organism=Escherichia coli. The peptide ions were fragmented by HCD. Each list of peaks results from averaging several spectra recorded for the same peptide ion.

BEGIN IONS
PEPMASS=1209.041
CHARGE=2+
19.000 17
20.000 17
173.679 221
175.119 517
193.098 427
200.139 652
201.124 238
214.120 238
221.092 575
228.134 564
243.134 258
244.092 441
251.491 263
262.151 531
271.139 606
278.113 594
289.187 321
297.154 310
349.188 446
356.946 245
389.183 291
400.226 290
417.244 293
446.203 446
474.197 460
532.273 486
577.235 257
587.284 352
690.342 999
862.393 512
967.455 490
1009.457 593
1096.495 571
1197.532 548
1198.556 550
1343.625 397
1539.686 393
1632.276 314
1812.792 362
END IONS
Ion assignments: a2 193.098 | y2-H2O 200.139 | y2-NH3 201.124 | b2 221.092 | internal-NI 228.134 | internal-DQ 244.092 | internal-QAA 271.139 | b3 278.113 | y3 289.187 | y4-NH3 400.226 | y4 417.244 | b5-H2O 474.197 | y5 532.273 | b6-H2O 587.284 | y7 690.342 | y9 862.393 | y10 1009.457 | y11 1096.495 | y12 1197.532 | y15 1539.686 | y18 1812.792
Peptide: GYGVN(+0.98)ISGEN(+0.98)NITSFGN(+0.98)SADQAAK (confidence 50%) or GYGVN(+0.98)ISGENN(+0.98)ITSFGN(+0.98)SADQAAK (confidence 45%)